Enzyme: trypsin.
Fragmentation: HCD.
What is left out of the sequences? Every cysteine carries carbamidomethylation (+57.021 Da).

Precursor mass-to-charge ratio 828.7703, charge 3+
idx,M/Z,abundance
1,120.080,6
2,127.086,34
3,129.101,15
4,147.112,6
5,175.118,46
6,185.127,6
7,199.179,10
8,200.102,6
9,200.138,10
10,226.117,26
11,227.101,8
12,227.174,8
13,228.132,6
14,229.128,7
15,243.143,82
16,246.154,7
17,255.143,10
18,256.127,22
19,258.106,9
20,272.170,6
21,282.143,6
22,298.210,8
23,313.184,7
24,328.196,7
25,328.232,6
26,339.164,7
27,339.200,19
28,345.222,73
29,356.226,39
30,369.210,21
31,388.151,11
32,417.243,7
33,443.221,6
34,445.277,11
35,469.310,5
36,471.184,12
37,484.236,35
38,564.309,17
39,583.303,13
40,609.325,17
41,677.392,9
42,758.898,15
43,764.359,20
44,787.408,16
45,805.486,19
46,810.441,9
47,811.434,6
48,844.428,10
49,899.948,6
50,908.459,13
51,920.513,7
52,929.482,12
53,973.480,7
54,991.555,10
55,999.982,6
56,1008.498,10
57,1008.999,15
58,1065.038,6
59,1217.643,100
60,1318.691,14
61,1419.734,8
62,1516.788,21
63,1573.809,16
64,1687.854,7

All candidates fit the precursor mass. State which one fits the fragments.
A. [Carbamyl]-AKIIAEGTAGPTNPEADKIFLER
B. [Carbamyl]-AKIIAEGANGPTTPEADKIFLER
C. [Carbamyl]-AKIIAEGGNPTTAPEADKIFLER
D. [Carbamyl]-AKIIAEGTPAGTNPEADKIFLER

Which one? B, [Carbamyl]-AKIIAEGANGPTTPEADKIFLER. Looking at matched b and y ions, we get 16 for A, 24 for B, 16 for C and 16 for D.

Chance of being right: 99%
Peak labels:
immonium F 120.080
y1 175.118
int. IA 185.127
int. II-CO 199.179
b2-NH3 226.117
int. PE 227.101
int. II 227.174
b2 243.143
int. GPT 256.127
int. AEG 258.106
int. IIA 298.210
a3 328.232
y5^2+ 339.200
b3 356.226
y3 417.243
b4 469.310
y4 564.309
y10^2+ 609.325
y5 677.392
y13^2+ 758.898
y14^2+ 787.408
y6 805.486
y15^2+ 844.428
y17-NH3^2+ 899.948
y17^2+ 908.459
y7 920.513
y8 991.555
y19-NH3^2+ 999.982
y19^2+ 1008.498
y19^2+ isotope 1008.999
y20^2+ 1065.038
y10 1217.643
y11 1318.691
y12 1419.734
y13 1516.788
y14 1573.809
y15 1687.854